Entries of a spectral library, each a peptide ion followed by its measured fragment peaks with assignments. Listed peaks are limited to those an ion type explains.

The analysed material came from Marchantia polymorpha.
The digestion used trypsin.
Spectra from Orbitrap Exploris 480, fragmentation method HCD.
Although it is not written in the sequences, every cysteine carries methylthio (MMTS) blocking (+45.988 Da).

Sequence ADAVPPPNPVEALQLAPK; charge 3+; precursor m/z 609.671
129.102 18 y1-H2O
130.086 6 y1-NH3
147.112 17 y1
159.076 11 a2
167.118 6 internal PP-CO
169.133 10 internal VP-CO
187.071 44 b2
195.113 7 internal PP
197.128 8 internal VP
212.103 22 internal PN
226.154 7 y2-H2O
230.113 7 a3
242.149 6 internal LQ
244.165 53 y2
258.108 100 b3
309.155 9 internal PPN
311.171 17 internal NPV
315.202 16 y3
329.181 24 a4
357.176 11 b4
406.208 34 internal PPPN
602.327 11 internal PPPNPV
669.426 6 y6
687.392 46 y13 2+
735.918 21 y14 2+
736.421 24 y14 2+ iso1
740.465 10 y7
869.506 26 y8
1065.626 16 y10
1276.723 9 y12
Probability correct: 0.99

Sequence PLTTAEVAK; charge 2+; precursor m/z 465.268
129.102 15 y1-H2O
130.086 12 y1-NH3
147.113 17 y1
173.092 3 internal TA
175.108 1 internal TT-CO
183.149 100 a2
185.092 3 internal TT-H2O
200.139 4 y2-H2O
201.087 6 internal AE
201.123 2 y2-NH3
203.103 3 internal TT
211.144 28 b2
215.139 4 internal LT
218.150 17 y2
229.118 2 internal EV
256.129 6 internal TTA-H2O
274.139 3 internal TTA
294.181 2 b3-H2O
300.155 5 internal AEV
302.134 8 internal TAE
312.191 6 b3
317.218 16 y3
371.191 2 internal AEVA
395.229 2 b4-H2O
401.203 5 internal TAEV
403.182 21 internal TTAE
428.249 2 y4-H2O
446.260 7 y4
456.263 5 p-H2O 2+
484.277 2 b5
517.298 10 y5
595.308 4 b6-H2O
613.318 6 b6
618.344 17 y6
694.379 2 b7-H2O
701.380 3 y7-H2O
719.392 65 y7
814.465 5 y8-H2O
832.476 27 y8
Probability correct: 0.99

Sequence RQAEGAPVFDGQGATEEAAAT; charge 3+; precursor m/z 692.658
120.065 30 y1
120.081 50 imm(F)
143.081 6 internal AA
169.133 13 internal PV-CO
173.092 18 y2-H2O
186.087 5 internal GQ
191.102 18 y2
197.129 8 internal PV
231.097 7 internal TE
244.129 7 y3-H2O
259.091 4 internal EE
263.102 9 internal FD
301.114 4 internal DGQ
307.156 5 b6 2+
315.166 6 y4-H2O
355.682 17 b7 2+
360.140 5 internal TEE
431.177 5 internal ATEE
459.224 9 internal PVFD
485.246 4 b4
542.268 9 b5
585.309 15 a6
595.295 3 b6-H2O
613.304 100 b6
644.303 4 internal PVFDGQ
657.312 14 b13 2+
734.851 4 b15-NH3 2+
781.429 28 a8
802.356 4 y9-H2O
809.426 68 b8
928.496 6 a9
956.496 17 b9
1071.518 16 b10
1128.539 8 b11
1256.600 6 b12
1356.661 4 a14
1384.658 5 b14
Probability correct: 0.99

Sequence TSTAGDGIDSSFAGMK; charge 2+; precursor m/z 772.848
120.081 11 imm(F)
129.102 32 y1-H2O
130.086 11 y1-NH3
145.097 34 internal TA-CO
147.113 21 y1
155.081 10 internal TA-H2O
161.092 37 a2
171.076 38 b2-H2O
173.092 31 internal TA
189.087 36 b2
212.102 11 internal TAG-H2O
230.113 12 internal TAG
244.092 8 internal AGD
272.124 70 b3-H2O
278.152 12 y2
290.134 11 b3
317.145 6 internal STAG
335.174 38 y3
343.160 24 b4-H2O
345.139 12 internal TAGD
406.211 37 y4
553.279 22 y5
640.310 23 y6
669.800 12 y14-H2O 2+
727.343 58 y7
824.355 6 y8-H2O
842.369 99 y8
955.453 23 y9
1012.475 78 y10
1127.501 43 y11
1166.512 11 y12-H2O
1184.522 100 y12
1255.558 47 y13
1356.609 19 y14
Probability correct: 0.99

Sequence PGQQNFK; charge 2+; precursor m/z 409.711
120.081 62 imm(F)
127.087 17 a2
129.102 74 y1-H2O
130.086 40 y1-NH3
147.113 41 y1
155.081 26 b2
186.087 7 internal GQ
243.109 8 internal QN
255.144 4 a3
257.124 4 internal QQ
283.140 18 b3
294.181 14 y2
391.197 5 y3-NH3
508.212 15 b5-NH3
518.271 6 y4-H2O
519.254 13 y4-NH3
525.241 12 b5
536.279 10 y4
647.314 11 y5-NH3
664.341 5 y5
704.336 18 y6-NH3
721.362 100 y6
Probability correct: 0.98